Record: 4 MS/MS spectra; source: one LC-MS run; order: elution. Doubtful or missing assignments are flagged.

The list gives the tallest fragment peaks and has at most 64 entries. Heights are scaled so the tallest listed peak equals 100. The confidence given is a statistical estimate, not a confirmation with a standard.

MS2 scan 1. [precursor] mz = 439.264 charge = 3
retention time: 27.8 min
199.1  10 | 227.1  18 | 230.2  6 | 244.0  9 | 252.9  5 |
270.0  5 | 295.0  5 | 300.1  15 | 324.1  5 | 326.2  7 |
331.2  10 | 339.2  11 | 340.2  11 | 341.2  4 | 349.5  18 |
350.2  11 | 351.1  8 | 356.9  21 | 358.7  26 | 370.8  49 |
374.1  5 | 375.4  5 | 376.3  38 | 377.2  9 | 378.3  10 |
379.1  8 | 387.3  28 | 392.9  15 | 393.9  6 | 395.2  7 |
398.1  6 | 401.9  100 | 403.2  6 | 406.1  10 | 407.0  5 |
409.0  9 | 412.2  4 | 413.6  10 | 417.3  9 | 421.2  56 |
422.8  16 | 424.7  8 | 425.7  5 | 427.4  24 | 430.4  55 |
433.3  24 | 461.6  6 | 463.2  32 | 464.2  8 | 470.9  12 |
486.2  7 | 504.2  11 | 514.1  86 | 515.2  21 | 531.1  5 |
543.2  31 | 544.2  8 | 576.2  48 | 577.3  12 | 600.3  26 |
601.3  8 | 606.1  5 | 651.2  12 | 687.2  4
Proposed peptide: [TMT6plex]-FHPELSK[TMT6plex] (confidence 0.60)
Matched peaks:
b4 2+ 370.8
y1 376.3
y5 2+ 401.9
b5 2+ 427.4
p-H2O 3+ 433.3
y2 463.2
y2 M+1 464.2
b6 2+ 470.9
a2 486.2
b2 514.1
b2 M+1 515.2
y3 576.2
y3 M+1 577.3

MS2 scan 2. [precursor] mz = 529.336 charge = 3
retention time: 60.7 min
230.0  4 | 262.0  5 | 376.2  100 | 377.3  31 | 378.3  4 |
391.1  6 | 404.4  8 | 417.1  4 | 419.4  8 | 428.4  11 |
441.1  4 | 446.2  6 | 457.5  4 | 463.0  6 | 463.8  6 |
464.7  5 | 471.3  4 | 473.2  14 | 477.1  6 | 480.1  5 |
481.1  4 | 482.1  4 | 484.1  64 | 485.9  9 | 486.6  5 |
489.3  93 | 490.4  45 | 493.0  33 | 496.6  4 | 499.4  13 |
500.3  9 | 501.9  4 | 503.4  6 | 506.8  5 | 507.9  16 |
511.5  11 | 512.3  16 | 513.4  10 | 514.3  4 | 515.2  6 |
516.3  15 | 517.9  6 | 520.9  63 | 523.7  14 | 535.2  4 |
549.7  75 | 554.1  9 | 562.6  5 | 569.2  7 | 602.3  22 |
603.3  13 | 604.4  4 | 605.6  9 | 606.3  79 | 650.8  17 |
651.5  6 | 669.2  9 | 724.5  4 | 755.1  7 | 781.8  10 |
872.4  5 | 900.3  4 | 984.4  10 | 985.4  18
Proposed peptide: [TMT6plex]-IGVPSATEIIK[TMT6plex] (confidence 0.60)
Matched peaks:
y1 376.2
y1 M+1 377.3
b7-H2O 2+ 419.4
b7 2+ 428.4
b8-H2O 2+ 484.1
y2 489.3
b8 2+ 493.0
b3 499.4
p-H2O 3+ 523.7
b9 2+ 549.7
y3 602.3
b10 2+ 606.3
b8 984.4

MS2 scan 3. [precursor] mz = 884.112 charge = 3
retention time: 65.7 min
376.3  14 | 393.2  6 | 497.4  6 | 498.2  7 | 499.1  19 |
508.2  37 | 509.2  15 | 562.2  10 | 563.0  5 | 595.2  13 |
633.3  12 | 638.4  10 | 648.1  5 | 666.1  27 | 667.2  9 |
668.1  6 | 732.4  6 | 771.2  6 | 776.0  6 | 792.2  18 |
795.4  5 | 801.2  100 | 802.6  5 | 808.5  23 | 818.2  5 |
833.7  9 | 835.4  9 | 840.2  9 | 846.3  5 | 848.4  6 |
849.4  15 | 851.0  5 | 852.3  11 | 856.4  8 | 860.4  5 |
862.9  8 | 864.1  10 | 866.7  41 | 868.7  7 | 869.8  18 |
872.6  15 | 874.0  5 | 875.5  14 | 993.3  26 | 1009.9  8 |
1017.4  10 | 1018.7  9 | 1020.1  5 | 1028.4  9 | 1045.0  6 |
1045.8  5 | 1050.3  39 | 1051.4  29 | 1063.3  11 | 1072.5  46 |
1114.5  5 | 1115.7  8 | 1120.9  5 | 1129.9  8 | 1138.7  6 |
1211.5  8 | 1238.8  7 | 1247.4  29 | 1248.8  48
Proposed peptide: unknown

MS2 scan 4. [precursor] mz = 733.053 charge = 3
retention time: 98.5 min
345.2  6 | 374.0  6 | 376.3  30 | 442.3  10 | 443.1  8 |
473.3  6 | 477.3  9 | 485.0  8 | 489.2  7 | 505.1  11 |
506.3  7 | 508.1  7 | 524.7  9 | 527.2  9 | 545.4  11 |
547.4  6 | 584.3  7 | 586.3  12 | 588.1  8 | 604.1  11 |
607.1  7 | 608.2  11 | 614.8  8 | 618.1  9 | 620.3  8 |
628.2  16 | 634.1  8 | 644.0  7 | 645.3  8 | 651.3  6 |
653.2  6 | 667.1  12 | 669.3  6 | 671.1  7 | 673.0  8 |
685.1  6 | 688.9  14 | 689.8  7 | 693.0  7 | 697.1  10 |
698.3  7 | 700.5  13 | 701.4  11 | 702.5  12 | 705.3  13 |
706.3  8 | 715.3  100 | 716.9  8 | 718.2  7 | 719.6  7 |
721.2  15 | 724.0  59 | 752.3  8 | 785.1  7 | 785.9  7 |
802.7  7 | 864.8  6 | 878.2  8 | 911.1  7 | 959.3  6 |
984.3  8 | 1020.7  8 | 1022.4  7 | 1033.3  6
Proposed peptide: [TMT6plex]-M[Oxidation]SGAFFM[Oxidation]RRTFGGNK[TMT6plex] (confidence 0.30)
Matched peaks:
y1 376.3
y2-NH3 473.3
y7 2+ 505.1
y3 547.4
y4-H2O or b8-H2O 2+ 586.3
b10-H2O 2+ or b10-NH3 2+ 715.3
b10 2+ 724.0
y14 2+ 911.1

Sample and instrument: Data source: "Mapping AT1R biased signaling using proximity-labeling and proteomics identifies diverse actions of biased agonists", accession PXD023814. Species: Homo sapiens. Recorded for this sample: material: cells (streptavidin-enriched proximity-labeled proteins); genotype: doxycycline-inducible AT1R-APEX overexpression; extract: biotin-streptavidin enrichment; method: TMT multiplexed labeling, Orbitrap. Proteolytic enzyme: trypsin. The fragmentation method was CID. Fragments were measured at unit resolution, so match them within 0.5 m/z.